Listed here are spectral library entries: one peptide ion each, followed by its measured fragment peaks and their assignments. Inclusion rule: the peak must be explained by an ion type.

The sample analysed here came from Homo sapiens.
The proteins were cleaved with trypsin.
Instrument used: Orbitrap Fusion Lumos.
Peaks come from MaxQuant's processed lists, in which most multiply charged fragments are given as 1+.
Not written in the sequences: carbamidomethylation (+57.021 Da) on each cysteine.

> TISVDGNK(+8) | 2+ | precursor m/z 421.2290
137.117 6 y1-H2O+
155.127 4 y1+
159.113 3 internal-SV-CO
173.129 5 internal-IS-CO
187.108 3 internal-SV
187.144 84 a2+
201.124 3 internal-IS
215.139 12 b2+
269.173 4 y2+
302.135 1 internal-SVD
326.192 12 y3+
424.193 2 y4-NH3+
441.219 12 y4+
498.257 4 b5-H2O+
540.287 6 y5+
627.318 100 y6+
740.409 2 y7+
ID confidence: secure